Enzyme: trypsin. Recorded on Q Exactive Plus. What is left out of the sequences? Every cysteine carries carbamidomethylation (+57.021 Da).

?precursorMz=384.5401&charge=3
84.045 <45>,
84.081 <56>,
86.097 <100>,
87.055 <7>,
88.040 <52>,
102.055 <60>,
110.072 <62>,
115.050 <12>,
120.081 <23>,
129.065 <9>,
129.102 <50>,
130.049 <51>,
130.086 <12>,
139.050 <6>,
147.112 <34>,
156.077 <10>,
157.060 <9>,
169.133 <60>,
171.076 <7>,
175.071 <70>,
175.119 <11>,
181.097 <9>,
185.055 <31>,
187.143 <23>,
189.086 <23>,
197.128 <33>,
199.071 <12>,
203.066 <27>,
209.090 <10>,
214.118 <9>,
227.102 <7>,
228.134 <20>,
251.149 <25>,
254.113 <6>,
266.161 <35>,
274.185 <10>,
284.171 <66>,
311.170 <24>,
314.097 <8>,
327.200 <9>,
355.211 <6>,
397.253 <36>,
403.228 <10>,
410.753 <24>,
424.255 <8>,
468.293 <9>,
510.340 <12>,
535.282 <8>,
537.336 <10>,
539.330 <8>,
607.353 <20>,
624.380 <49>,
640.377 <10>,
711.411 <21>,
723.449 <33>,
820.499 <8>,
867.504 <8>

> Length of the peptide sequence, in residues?
Its length is 10 residues.

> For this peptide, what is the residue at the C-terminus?
The residue is lysine (K).

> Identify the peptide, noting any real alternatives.
DSEPVNIIHK
Conf.: near certain, 99%

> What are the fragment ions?
imm E-H2O 84.045; imm K-NH3 84.081; imm L/I 86.097; imm N 87.055; a1 88.040; imm E 102.055; imm H 110.072; y1-H2O 129.102; y1-NH3 130.086; y1 147.112; int(PV-CO) 169.133; a2 175.071; b2-H2O 185.055; int(PV) 197.128; b2 203.066; int(EP-H2O) 209.090; int(VN) 214.118; int(EP) 227.102; int(NI) 228.134; int(IH) 251.149; y2-H2O 266.161; y2 284.171; int(PVN) 311.170; b3-H2O 314.097; int(VNI) 327.200; y3 397.253; y7²⁺ 410.753; int(PVNI) 424.255; y4 510.340; int(PVNII) 537.336; y5-NH3 607.353; y5 624.380; y6 723.449; y7 820.499

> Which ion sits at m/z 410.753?
m/z 410.753: y7²⁺, the last 7 residues (PVNIIHK), charge 2+.

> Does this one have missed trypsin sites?
None were missed.

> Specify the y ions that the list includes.
y1, y2, y3, y4, y5, y6 and y7.

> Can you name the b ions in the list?
b2.